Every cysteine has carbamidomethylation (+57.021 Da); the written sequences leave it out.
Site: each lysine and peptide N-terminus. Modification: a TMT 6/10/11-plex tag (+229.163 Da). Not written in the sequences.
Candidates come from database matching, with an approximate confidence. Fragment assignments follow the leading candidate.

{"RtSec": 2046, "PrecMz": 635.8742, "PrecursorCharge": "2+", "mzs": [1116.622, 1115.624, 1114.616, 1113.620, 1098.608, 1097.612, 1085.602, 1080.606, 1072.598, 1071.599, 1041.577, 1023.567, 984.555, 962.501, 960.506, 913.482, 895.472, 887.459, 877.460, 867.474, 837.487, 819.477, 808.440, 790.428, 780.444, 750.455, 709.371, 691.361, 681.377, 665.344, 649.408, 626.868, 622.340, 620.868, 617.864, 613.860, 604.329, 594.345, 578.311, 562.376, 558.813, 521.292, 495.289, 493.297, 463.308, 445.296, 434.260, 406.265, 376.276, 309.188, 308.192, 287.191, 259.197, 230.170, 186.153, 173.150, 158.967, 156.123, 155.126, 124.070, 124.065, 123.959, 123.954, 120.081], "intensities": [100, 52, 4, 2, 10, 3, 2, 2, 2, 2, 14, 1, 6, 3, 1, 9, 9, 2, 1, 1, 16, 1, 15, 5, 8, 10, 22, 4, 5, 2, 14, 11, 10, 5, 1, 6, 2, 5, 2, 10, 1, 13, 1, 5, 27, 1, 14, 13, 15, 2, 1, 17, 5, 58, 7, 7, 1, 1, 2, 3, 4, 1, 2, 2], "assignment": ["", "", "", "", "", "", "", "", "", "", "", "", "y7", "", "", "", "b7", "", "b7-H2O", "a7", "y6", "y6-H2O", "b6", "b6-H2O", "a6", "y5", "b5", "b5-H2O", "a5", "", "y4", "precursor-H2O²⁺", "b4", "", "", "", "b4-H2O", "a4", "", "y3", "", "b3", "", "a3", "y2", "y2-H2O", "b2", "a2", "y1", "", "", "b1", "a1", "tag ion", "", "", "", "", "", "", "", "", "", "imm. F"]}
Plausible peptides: {"GFSTSVSK": "high, 99%"}
PTMs: only the fixed ones
Elemental formula: C51[13C]8H97N11[15N]2O17
Theoretical neutral mass: 1269.7334 Da
Precursor mass error: +0.3 ppm
Backbone bonds with an ion: 7 of 7
Residues whose order the peaks leave open: none

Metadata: Taxon: Rattus norvegicus. The sample was digested using trypsin. Fragmentation by HCD; spectra measured on Q Exactive.